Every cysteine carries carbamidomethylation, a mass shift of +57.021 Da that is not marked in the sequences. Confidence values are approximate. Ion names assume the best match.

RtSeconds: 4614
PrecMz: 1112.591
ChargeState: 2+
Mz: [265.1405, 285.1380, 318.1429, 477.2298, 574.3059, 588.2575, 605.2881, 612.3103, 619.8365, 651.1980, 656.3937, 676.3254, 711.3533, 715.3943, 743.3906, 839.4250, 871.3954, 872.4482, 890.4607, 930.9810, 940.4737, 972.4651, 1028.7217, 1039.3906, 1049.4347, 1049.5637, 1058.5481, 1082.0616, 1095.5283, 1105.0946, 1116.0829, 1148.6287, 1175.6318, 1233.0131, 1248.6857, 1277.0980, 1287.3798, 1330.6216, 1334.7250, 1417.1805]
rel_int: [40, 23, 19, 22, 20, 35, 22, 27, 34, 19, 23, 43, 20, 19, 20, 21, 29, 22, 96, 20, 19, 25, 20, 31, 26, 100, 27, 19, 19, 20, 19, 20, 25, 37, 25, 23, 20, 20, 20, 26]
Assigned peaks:
y7 711.3533
y10 +PQL 1049.5637
y11 +V 1148.6287
y13 +SV 1334.7250
b5 605.2881
b6 +A 676.3254
b8 +TL 890.4607
b11 +SVV 1175.6318
y14-H2O(2+) 715.3943
b5-NH3 588.2575
b8-H2O 872.4482
b10-H2O 1058.5481
internal YVDV 477.2298
Candidate peptides:
1. QYVDVATLSVVPQLTGGSVYK 0.90
PTMs: none | Molecular formula: C101H162N24O32 | Protein: Protein transport protein Sec24C (SEC24C, P53992) | Residues: 702-722 | Species: Homo sapiens | Neutral mass: 2223.167 Da | Order taken from the database: Q1-V5, T7-L8, S9-V10, P12-L14, T15-K21

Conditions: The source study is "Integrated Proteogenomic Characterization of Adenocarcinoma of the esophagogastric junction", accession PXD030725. The material is from Homo sapiens. Conditions of this sample: material: esophagogastric junction tissue. Proteins were cut into peptides with trypsin. Mass spectrometer: autoflex.